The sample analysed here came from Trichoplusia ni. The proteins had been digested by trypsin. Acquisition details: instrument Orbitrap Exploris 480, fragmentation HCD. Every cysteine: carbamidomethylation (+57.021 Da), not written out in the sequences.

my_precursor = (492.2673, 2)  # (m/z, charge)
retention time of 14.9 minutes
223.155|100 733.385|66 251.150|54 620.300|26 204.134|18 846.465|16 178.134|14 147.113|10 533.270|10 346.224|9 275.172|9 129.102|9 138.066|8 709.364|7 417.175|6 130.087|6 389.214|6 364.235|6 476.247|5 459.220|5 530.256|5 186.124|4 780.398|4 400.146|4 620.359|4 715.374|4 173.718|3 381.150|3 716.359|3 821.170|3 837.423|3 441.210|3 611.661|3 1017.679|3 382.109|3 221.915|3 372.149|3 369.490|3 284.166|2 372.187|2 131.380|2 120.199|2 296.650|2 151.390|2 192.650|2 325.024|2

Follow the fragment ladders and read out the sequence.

The precursor m/z of 492.2673 at charge 2+ translates to a neutral mass of 982.520 Da.

y ladder from the C-terminus, baseline water + proton = 19.018:
y1 147.113: +128.095 = K
y2 204.134: +57.021 = G
y3 275.172: +71.038 = A
y4 389.214: +114.042 = N
y5 476.247: +87.033 = S
y6 533.270: +57.023 = G
y7 620.300: +87.030 = S
y8 733.385: +113.085 = L/I
y9 846.465: +113.080 = L/I
Subtracting the last y ion from MH+: 137.06 = H

Series: b; read from: N-terminus; start: a proton (1.007):
b2 251.150: +250.143 = tentatively H + L/I, order unknown
b3 364.235: +113.085 = L/I
b ion 709.364: +345.129 = an open gap
b ion 780.398: +71.034 = A
b ion 837.423: +57.025 = G
From the last b ion to the whole peptide (MH+, less water): 128.09 = K

matched_peptide = HIISGSNAGK; calculated_mass = 982.520 Da. These steps cannot tell L from I.

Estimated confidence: very strong, 99%
Annotation: y1-H2O (129.10), y1-NH3 (130.09), y1 (147.11), y2-H2O (186.12), y2 (204.13), a2 (223.16), b2 (251.15), y3 (275.17), b3-H2O (346.22), b3 (364.24), y4-NH3 (372.19), y4 (389.21), y5-NH3 (459.22), y5 (476.25), y6 (533.27), y7 (620.30), b7 (709.36), y8-H2O (715.37), y8-NH3 (716.36), y8 (733.39), b8 (780.40), b9 (837.42), y9 (846.47)